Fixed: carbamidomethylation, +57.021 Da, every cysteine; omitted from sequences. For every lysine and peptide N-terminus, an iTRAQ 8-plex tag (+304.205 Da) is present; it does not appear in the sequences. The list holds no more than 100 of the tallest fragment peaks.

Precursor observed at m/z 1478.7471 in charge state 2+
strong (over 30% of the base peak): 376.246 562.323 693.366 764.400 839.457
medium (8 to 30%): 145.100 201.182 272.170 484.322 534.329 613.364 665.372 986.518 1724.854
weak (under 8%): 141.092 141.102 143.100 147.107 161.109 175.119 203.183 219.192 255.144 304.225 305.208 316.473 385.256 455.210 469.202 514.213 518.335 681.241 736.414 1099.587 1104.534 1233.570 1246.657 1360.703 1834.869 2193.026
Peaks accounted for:
- 175.119: y1
- 255.144: y2-NH3
- 272.170: y2
- 305.208: cleaved tag
- 376.246: b1
- 385.256: y3
- 455.210: PEEV internal
- 484.322: y4
- 534.329: a2
- 562.323: b2
- 613.364: y5
- 665.372: a3
- 693.366: b3
- 764.400: b4
- 839.457: y7
- 986.518: y8
- 1099.587: y9
- 1104.534: b7
- 1233.570: b8
- 1246.657: y10
- 1360.703: y11
- 1834.869: y15-H2O
- 2193.026: y18
Putative IDs:
1. AWMAPQDQ[+0.9840]PHENFIFPEEVLPR | 0.45
2. AWMAPQDQPHENFIFPEEVLPR selected as M+1 | 0.25
3. AWMAPQDQPHEN[+0.9840]FIFPEEVLPR | 0.20
Source protein: Photosystem II D2 protein (psbD1, B0JR69) | Protein's organism: Microcystis aeruginosa | Neutral mass: 2955.480 Da

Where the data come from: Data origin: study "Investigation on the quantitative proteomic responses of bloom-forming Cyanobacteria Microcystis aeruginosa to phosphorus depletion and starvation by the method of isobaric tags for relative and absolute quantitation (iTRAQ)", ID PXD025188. The sample material stems from Microcystis aeruginosa. Enzyme: trypsin. Run on Q Exactive HF, fragmented with HCD.